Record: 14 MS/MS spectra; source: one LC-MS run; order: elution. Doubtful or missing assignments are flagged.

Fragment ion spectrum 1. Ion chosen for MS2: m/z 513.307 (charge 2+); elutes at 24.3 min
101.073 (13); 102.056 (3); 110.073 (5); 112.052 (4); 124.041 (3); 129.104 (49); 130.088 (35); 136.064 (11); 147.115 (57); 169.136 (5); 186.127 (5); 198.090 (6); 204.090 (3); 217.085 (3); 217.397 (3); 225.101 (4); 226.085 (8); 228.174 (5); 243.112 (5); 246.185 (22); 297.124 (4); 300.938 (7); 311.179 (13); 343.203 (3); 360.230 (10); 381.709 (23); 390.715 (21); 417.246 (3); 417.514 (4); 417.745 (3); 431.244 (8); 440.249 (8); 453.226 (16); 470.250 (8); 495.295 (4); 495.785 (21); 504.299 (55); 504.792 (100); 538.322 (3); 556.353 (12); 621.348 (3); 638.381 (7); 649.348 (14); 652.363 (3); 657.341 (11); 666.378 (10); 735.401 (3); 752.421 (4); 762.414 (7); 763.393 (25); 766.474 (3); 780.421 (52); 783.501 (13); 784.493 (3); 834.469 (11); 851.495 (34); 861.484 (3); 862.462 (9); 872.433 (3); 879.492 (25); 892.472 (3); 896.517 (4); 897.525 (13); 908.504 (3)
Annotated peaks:
a1: 101.07
y1-H2O: 129.10
y1-NH3: 130.09
y1: 147.12
b2-H2O: 225.10
b2-NH3: 226.09
y2-H2O: 228.17
b2: 243.11
y2: 246.19
b3-NH3: 297.12
y3-NH3: 343.20
y3: 360.23
b7-H2O^2+: 381.71
b7^2+: 390.72
b8-H2O^2+: 431.24
b8^2+: 440.25
b4-NH3: 453.23
b4: 470.25
precursor-H2O^2+: 504.30
precursor-NH3^2+: 504.79
y5: 556.35
a6: 638.38
b6-NH3: 649.35
b6: 666.38
b7-H2O: 762.41
b7-NH3: 763.39
y7-NH3: 766.47
b7: 780.42
y7: 783.50
a8: 851.50
b8-H2O: 861.48
b8-NH3: 862.46
b8: 879.49
Possible peptides:
#1 QNARPVNVK (prob. 90%)
Residues whose order the peaks leave open: Q1-N2, A3-R4, P5-V6

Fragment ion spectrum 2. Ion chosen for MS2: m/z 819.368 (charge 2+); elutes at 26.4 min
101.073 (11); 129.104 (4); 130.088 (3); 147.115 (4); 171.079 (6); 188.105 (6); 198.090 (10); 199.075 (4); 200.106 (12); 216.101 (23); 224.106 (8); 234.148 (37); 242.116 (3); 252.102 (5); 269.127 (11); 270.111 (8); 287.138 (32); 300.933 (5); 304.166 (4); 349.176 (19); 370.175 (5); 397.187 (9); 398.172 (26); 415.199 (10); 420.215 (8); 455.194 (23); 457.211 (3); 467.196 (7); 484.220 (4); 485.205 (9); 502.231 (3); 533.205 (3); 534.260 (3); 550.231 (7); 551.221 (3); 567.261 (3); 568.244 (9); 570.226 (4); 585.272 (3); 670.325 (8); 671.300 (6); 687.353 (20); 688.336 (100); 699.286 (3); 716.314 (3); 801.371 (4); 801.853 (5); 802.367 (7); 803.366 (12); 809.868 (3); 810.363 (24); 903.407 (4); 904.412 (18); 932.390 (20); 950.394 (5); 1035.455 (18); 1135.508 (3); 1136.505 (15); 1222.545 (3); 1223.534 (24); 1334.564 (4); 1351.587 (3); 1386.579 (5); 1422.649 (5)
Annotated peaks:
a1: 101.07
y1-H2O: 129.10
y1-NH3: 130.09
y1: 147.12
a2: 188.11
b2-H2O: 198.09
b2-NH3: 199.08
internal AQ: 200.11
b2: 216.10
y2: 234.15
b3-H2O: 269.13
b3-NH3: 270.11
b3: 287.14
y3: 349.18
b4-H2O: 397.19
b4-NH3: 398.17
b4: 415.20
y4: 420.22
internal PGNAN[+0.9840]: 455.19
b5-H2O: 484.22
b5-NH3: 485.21
b5: 502.23
y5: 534.26
b6-H2O: 585.27
y7-H2O: 670.33
y7: 688.34
b7-H2O: 716.31
y8: 803.37
precursor-H2O^2+: 810.36
y9: 904.41
b9-H2O: 932.39
b9: 950.39
y10: 1035.46
y11: 1136.51
y12: 1223.53
y13-NH3: 1334.56
y13: 1351.59
b14-H2O: 1386.58
y14: 1422.65
Possible peptides:
#1 QSAQSTMTDPGNAN[+0.9840]SK (prob. 99%)
Residues whose order the peaks leave open: Q1-S2, P10-G11

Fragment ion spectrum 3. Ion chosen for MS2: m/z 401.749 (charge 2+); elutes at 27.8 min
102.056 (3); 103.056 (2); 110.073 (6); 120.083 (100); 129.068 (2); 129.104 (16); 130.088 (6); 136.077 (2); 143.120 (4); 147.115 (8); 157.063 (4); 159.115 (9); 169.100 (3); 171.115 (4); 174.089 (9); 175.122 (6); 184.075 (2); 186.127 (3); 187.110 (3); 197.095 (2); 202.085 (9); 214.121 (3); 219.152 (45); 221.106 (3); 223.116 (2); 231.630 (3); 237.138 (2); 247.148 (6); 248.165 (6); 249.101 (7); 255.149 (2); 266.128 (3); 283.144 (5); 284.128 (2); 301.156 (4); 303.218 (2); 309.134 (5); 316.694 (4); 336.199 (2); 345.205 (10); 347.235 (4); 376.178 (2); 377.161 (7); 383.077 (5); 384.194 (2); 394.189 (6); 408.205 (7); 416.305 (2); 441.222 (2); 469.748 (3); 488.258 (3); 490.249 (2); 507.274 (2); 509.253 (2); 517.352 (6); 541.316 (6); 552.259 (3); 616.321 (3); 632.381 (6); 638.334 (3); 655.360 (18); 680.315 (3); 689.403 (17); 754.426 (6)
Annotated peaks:
a2: 143.12
b2: 171.12
y1: 175.12
y2: 303.22
y5^2+: 316.69
y6-H2O^2+: 336.20
y6^2+: 345.21
y3: 416.31
y4: 517.35
y5: 632.38
y6: 689.40
Possible peptides:
#1 LGDTIKR (prob. 80%)
#2 IGDKKNK (prob. 10%)
More than one peptide fits the precursor and some of the fragments.

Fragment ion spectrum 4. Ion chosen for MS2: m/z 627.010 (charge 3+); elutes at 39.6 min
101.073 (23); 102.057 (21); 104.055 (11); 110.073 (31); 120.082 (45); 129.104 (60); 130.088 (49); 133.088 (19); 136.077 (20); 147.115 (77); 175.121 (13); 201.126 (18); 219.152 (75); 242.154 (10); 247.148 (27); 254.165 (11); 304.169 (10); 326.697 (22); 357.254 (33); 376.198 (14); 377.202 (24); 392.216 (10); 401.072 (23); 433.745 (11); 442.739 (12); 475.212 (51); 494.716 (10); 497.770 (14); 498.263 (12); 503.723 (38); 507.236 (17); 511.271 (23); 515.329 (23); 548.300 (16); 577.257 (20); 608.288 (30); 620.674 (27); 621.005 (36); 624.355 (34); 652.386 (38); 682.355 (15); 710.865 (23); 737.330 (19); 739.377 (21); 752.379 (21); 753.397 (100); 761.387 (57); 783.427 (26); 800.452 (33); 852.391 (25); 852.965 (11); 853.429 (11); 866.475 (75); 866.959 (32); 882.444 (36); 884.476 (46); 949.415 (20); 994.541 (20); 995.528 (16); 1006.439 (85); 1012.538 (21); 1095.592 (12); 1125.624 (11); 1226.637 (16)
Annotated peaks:
Q immonium: 101.07
E immonium: 102.06
M immonium: 104.06
H immonium: 110.07
y1-H2O: 129.10
y1-NH3: 130.09
y1: 147.12
internal QL: 242.15
b2: 254.17
b5-NH3^2+: 304.17
y6^2+: 326.70
y3: 357.25
b6^2+: 377.20
y7^2+: 392.22
b7^2+: 433.75
y8^2+: 442.74
b8^2+: 497.77
y9-NH3^2+: 498.26
b4: 511.27
y5: 515.33
b9^2+: 548.30
precursor-H2O^3+: 620.67
precursor-NH3^3+: 621.01
b5: 624.36
y6: 652.39
b11^2+: 682.36
b12^2+: 710.87
b13-H2O^2+: 752.38
b6: 753.40
b13^2+: 761.39
y7: 783.43
b7: 866.48
y8: 884.48
b8: 994.54
y9: 1012.54
b9: 1095.59
y10: 1125.62
b10: 1226.64
Possible peptides:
#1 RPEQLEIQTMHGTPLK picked at isotope +1 (prob. 98%)
Residues whose order the peaks leave open: R1-P2, E3-Q4, P14-L15

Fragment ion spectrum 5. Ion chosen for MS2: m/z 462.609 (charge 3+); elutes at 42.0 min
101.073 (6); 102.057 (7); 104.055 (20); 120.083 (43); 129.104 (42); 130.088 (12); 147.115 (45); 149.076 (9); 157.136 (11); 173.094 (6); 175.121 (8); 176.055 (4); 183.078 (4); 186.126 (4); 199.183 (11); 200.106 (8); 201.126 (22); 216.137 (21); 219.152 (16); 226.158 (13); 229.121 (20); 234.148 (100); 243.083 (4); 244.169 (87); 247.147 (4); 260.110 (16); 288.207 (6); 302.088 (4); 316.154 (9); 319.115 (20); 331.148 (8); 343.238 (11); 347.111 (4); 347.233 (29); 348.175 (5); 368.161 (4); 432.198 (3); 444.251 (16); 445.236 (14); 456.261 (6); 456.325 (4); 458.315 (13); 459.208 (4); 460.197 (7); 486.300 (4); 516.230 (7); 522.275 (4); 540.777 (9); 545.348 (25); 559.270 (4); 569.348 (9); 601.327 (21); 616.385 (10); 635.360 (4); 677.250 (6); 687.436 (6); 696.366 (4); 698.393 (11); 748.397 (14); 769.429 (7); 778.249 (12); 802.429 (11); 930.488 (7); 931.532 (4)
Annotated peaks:
Q immonium: 101.07
E immonium: 102.06
y1: 175.12
y2: 288.21
b5: 456.26
y4: 458.32
y5: 545.35
b6: 569.35
y6: 616.39
b7: 698.39
b8: 769.43
Possible peptides:
#1 KAQAGLEAASGLIR picked at isotope +1 (prob. 90%)
Residues whose order the peaks leave open: K1-G5, G11-L12

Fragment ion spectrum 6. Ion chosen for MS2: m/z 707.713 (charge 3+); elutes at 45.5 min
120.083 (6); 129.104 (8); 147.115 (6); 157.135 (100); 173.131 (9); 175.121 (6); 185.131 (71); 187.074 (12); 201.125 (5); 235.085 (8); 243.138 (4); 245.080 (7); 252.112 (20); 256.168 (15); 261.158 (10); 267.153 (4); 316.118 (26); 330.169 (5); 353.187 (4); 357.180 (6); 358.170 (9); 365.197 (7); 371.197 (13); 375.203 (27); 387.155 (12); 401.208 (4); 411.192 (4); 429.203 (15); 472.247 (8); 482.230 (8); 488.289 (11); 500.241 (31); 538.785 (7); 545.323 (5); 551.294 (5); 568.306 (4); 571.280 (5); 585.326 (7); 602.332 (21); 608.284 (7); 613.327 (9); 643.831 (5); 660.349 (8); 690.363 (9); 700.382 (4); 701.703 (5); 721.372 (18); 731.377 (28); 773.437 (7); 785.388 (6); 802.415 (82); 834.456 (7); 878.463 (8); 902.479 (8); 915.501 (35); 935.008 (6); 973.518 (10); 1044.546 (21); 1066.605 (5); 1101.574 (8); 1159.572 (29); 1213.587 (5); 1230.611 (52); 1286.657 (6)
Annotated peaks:
y1: 175.12
b2-NH3: 235.09
b2: 252.11
b3: 365.20
b10^2+: 538.79
y4: 545.32
y10^2+: 551.29
b5: 608.28
y12^2+: 643.83
y5: 660.35
y13^2+: 700.38
precursor-NH3^3+: 701.70
b6: 721.37
y6: 773.44
b7: 834.46
y16^2+: 878.46
y7: 902.48
y17^2+: 935.01
y8: 973.52
y9: 1044.55
y10: 1101.57
y12: 1286.66
Possible peptides:
#1 NHIENIIGQGAAELDQNKR picked at isotope +1 (prob. 99%)
Residues whose order the peaks leave open: N1-H2, E4-N5, G8-Q9, Q16-K18

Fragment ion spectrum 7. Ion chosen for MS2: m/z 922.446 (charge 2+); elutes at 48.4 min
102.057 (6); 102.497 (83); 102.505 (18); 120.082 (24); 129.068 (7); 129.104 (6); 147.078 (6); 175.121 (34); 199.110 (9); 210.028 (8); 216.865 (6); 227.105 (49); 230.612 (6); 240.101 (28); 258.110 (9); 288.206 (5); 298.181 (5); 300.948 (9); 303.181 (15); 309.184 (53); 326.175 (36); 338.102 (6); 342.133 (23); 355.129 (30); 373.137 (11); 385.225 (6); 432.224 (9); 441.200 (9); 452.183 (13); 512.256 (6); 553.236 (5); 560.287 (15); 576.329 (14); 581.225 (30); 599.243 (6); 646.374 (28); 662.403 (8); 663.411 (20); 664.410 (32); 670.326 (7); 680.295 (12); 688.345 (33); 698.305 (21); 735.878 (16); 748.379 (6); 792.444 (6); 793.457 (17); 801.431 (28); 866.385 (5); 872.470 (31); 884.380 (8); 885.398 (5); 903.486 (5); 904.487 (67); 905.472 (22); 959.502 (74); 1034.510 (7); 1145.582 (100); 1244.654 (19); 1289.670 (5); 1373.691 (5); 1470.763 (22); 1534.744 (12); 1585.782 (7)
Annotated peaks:
a1: 102.06
internal GA: 129.07
y1: 175.12
internal PE-CO: 199.11
internal PE: 227.11
b2-H2O: 240.10
b2: 258.11
y3: 303.18
internal PEV: 326.18
internal DPE: 342.13
b3-H2O: 355.13
b3: 373.14
y4: 432.22
internal DPEV: 441.20
b4-H2O: 452.18
internal PEVW: 512.26
y5: 560.29
b5-H2O: 581.23
b5: 599.24
internal PEVWSA: 670.33
b6-H2O: 680.30
y6: 688.35
b6: 698.31
y13^2+: 735.88
y7: 801.43
b7-H2O: 866.39
y8: 872.47
b7: 884.38
y9: 959.50
y10: 1145.58
y11: 1244.65
y12: 1373.69
y13: 1470.76
y14: 1585.78
Possible peptides:
#1 EQDPEVWSAIQQEGAR picked at isotope +1 (prob. 99%)
Residues whose order the peaks leave open: E1-Q2, G14-A15

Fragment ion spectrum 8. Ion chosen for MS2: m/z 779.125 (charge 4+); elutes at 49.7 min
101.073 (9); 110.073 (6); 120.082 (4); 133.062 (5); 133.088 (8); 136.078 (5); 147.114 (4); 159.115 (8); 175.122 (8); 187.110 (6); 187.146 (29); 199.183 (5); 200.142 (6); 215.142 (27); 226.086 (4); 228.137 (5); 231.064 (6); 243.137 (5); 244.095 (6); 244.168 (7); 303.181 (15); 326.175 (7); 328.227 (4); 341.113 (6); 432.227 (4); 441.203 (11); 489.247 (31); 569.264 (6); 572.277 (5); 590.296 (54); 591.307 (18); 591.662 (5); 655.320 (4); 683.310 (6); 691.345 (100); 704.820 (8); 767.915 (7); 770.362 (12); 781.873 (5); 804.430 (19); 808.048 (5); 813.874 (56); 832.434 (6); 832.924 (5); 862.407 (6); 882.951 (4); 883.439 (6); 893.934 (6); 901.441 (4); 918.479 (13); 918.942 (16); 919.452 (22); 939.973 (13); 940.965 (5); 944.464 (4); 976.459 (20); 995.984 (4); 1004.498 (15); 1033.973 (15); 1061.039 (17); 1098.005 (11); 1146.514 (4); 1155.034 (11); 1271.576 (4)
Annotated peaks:
Q immonium: 101.07
H immonium: 110.07
F immonium: 120.08
a2: 159.12
y1: 175.12
b2: 187.11
internal LT-CO: 187.15
internal NL-CO: 200.14
internal LT: 215.14
internal NL: 228.14
internal DD: 231.06
internal DQ: 244.10
y2: 303.18
internal PLD: 326.18
y3: 432.23
internal PLDD: 441.20
y4: 489.25
internal PLDDQ: 569.26
y5: 590.30
internal PLDDQN: 683.31
y6: 691.35
b13^2+: 704.82
b7: 770.36
y7: 804.43
b22^3+: 808.05
b15^2+: 813.87
b16^2+: 862.41
y8-NH3: 901.44
y8: 918.48
b17^2+: 918.94
b17^2+ isotope: 919.45
b18^2+: 976.46
b19^2+: 1033.97
b20^2+: 1098.01
b21-NH3^2+: 1146.51
b21^2+: 1155.03
b12: 1271.58
Possible peptides:
#1 SVADHM[+15.9949]LSIDADHFAPLDDQNLTTGEQR picked at isotope +1 (prob. 95%)
Residues whose order the peaks leave open: S1-V2, A3-L7, S8-D12, F14-A15

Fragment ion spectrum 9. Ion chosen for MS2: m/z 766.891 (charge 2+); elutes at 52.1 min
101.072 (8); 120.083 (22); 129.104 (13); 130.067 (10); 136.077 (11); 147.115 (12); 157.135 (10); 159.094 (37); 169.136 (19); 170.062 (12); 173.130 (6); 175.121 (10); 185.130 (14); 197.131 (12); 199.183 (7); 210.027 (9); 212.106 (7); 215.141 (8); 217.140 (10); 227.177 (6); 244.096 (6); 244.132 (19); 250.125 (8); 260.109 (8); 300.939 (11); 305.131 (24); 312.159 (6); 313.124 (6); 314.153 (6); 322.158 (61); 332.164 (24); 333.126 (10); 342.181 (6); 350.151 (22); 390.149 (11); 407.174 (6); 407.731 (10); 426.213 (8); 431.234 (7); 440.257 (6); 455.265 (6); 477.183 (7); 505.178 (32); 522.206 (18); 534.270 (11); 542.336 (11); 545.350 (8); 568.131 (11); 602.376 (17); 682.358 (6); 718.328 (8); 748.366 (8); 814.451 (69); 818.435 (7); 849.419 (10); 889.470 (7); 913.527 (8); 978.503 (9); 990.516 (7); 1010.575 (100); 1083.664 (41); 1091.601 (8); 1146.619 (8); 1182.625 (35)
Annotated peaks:
Q immonium: 101.07
Y immonium: 136.08
W immonium: 159.09
internal PV-CO: 169.14
y1: 175.12
internal PV: 197.13
internal DPV: 312.16
a2: 322.16
b2: 350.15
b3: 407.17
y7^2+: 407.73
b4: 522.21
y5: 602.38
b6: 718.33
y7: 814.45
y8: 913.53
y9: 1010.58
y11: 1182.63
Possible peptides:
#1 WYGDPVPDVIQSR picked at isotope +1 (prob. 99%)
Residues whose order the peaks leave open: W1-Y2, P7-D8, V9-S12

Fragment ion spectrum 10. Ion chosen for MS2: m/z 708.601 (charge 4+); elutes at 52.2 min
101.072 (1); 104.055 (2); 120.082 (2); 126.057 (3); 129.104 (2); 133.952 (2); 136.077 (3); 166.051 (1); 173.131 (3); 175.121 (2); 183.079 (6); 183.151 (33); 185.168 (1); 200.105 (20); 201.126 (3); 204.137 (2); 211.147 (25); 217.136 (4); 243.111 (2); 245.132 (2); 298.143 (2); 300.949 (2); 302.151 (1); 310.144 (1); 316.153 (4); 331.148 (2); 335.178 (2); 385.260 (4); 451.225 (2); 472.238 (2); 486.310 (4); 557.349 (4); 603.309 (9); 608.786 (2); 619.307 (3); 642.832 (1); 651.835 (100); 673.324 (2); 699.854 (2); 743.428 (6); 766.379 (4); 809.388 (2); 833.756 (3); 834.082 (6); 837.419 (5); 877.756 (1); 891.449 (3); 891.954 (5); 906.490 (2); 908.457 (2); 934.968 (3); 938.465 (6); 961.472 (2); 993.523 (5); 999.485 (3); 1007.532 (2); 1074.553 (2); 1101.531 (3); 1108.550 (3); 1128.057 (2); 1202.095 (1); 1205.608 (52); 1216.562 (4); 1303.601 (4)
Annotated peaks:
Q immonium: 101.07
M immonium: 104.06
F immonium: 120.08
y1-H2O: 129.10
b2-NH3: 183.08
b2: 200.11
y3-NH3^2+: 217.14
b3: 331.15
y6: 809.39
y22^3+: 833.76
y15^2+: 891.45
y15^2+ isotope: 891.95
y7: 908.46
y16^2+: 934.97
b18^2+: 961.47
y17^2+: 999.49
y8: 1007.53
y20^2+: 1128.06
Possible peptides:
#1 AQMPFGSIESPADDKTFVVDEDRFK picked at isotope +2 (prob. 90%)
Residues whose order the peaks leave open: A1-Q2, P4-F5, G6-I8, P11-F17, D20-K25

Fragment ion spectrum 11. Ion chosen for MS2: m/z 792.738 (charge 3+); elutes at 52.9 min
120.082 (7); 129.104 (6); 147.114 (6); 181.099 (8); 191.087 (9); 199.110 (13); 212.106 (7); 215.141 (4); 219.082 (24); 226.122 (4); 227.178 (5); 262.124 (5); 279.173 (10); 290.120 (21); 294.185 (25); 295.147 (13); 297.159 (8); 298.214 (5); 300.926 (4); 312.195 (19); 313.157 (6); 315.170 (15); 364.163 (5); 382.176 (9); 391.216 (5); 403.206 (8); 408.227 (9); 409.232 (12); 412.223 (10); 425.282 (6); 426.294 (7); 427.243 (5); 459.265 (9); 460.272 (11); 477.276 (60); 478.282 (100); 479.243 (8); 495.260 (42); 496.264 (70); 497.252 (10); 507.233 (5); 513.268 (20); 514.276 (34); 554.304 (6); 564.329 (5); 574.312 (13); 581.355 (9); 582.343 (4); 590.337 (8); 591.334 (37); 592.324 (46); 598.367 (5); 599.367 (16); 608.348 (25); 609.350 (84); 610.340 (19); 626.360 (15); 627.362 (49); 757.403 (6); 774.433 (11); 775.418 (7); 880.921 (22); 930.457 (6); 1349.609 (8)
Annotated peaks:
F immonium: 120.08
y1-H2O: 129.10
y1: 147.11
a2: 191.09
b2: 219.08
b3-CH4SO: 226.12
a3: 262.12
b3: 290.12
y2: 294.19
b4: 403.21
y4: 554.30
y15^2+: 880.92
y16^2+: 930.46
y11: 1349.61
Possible peptides:
#1 M[+15.9949]AAILVPSLNPHESDETPYFK picked at isotope +1 (prob. 90%)
Residues whose order the peaks leave open: M1-A2, P7-N10, P11-T17, P18-Y19

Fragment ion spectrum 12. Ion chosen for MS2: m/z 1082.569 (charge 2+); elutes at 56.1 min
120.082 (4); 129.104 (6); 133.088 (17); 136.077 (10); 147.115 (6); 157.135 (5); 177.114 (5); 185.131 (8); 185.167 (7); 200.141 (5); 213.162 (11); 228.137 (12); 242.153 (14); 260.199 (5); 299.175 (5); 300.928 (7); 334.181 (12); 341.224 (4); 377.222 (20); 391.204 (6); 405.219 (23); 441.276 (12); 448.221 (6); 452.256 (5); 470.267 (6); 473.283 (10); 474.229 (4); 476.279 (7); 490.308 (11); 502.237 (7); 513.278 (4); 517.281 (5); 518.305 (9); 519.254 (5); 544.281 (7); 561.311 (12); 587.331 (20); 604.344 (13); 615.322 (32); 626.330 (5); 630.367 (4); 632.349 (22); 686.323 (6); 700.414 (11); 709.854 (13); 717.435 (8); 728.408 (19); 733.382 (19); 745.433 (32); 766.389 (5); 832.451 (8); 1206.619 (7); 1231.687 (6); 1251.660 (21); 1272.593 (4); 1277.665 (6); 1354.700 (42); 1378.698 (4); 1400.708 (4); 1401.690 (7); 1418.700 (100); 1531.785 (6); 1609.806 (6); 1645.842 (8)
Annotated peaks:
y1-H2O: 129.10
Y immonium: 136.08
y1: 147.12
a2: 157.14
b2: 185.13
internal LV-CO: 185.17
internal LN-CO: 200.14
internal LV: 213.16
internal LN: 228.14
b3: 242.15
y2: 260.20
internal LGY: 334.18
internal LNI: 341.22
a4: 377.22
internal YLN: 391.20
b4: 405.22
internal LVEQ: 470.27
y4: 476.28
a5: 490.31
b5: 518.31
b6-NH3: 615.32
b6: 632.35
internal PDNM[+15.9949]LV: 686.32
y12^2+: 709.85
a7: 717.44
b7-NH3: 728.41
y6: 733.38
b7: 745.43
y7: 832.45
y10: 1206.62
y12-CH4SO: 1354.70
y12: 1418.70
y13: 1531.79
y14: 1645.84
Possible peptides:
#1 ALGYLNIPDNM[+15.9949]LVEQSEIK picked at isotope +1 (prob. 99%)
Residues whose order the peaks leave open: A1-L2, P8-D9, N10-L12, E14-Q15, S16-E17

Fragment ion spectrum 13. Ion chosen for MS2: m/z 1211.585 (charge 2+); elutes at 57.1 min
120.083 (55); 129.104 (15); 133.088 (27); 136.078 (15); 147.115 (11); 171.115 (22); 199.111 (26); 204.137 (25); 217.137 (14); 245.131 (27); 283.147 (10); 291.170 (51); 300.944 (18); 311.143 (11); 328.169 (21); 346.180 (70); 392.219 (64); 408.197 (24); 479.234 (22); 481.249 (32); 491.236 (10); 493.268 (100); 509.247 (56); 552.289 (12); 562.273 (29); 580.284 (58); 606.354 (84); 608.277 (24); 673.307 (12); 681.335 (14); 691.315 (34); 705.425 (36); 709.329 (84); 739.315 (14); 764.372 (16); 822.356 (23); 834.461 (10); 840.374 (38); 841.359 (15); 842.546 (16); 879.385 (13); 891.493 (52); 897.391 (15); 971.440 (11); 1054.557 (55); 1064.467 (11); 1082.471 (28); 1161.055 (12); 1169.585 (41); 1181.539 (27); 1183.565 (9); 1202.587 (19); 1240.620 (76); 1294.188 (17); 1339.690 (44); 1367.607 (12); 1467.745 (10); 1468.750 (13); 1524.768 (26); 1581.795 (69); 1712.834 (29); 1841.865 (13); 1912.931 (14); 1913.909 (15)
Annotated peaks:
F immonium: 120.08
y1-H2O: 129.10
Y immonium: 136.08
y1: 147.12
a2: 171.12
b2: 199.11
y2: 204.14
internal PF-CO: 217.14
internal PF: 245.13
internal FY-CO: 283.15
y3: 291.17
internal FY: 311.14
b3-H2O: 328.17
b3: 346.18
y4: 392.22
internal PFY: 408.20
internal PFYA: 479.23
a4: 481.25
b4-H2O: 491.24
y5: 493.27
b4: 509.25
a5: 552.29
b5-H2O: 562.27
b5: 580.28
y6: 606.35
internal PFYAE: 608.28
a6: 681.34
b6-H2O: 691.32
y7: 705.43
b6: 709.33
b7-H2O: 822.36
y8: 834.46
b7: 840.37
b8-H2O: 879.39
y9: 891.49
b8: 897.39
y10: 1054.56
b10-H2O: 1064.47
b10: 1082.47
y11: 1169.59
b11: 1181.54
y12: 1240.62
y13: 1339.69
b13: 1367.61
y14: 1467.75
y14 isotope: 1468.75
y15: 1524.77
y16: 1581.80
y17: 1712.83
y18: 1841.87
y19: 1912.93
Possible peptides:
#1 TPFYAEMGGQVADYGEVLTTSGK picked at isotope +1 (prob. 99%)
Residues whose order the peaks leave open: T1-P2

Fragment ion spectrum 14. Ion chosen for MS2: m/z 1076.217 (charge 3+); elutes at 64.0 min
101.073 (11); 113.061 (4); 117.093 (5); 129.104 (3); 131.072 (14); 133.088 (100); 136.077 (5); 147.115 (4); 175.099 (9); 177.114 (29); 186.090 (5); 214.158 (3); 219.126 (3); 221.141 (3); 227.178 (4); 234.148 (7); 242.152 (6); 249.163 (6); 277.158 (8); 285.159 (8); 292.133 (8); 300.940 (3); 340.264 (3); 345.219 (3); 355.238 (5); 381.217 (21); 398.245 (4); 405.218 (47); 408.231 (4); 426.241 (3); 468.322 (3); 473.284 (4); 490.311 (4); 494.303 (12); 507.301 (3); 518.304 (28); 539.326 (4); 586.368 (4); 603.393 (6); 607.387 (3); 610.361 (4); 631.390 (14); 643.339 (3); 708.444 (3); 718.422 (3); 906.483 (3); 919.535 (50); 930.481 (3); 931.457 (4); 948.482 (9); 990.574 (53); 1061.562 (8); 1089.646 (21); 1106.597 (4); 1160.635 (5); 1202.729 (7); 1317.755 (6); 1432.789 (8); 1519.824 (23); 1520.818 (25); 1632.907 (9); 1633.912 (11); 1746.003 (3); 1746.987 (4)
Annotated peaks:
Q immonium: 101.07
y1-H2O: 129.10
y1: 147.12
b2: 186.09
y2-NH3: 277.16
b3: 285.16
b4-NH3: 381.22
b4: 398.25
y3: 408.23
b5-NH3: 494.30
y4: 507.30
y8: 906.48
y10: 1106.60
Possible peptides:
#1 ANVLLMDDPTN[+0.9840]HLDLESIQSLNDAVVNFK (prob. 55%)
#2 ANVLLMDDPTNHLDLESIQ[+0.9840]SLNDAVVNFK (prob. 15%)
#3 ANVLLMDDPTNHLDLESIQSLNDAVVNFK picked at isotope +1 (prob. 10%)
#4 something else (prob. 20%)
The extra dalton could be deamidation or an isotope peak.

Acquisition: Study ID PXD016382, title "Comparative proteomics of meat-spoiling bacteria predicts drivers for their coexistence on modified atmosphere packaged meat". Proteins were proteolysed with trypsin. Fragmentation was carried out by HCD, with Q Exactive HF-X as the instrument.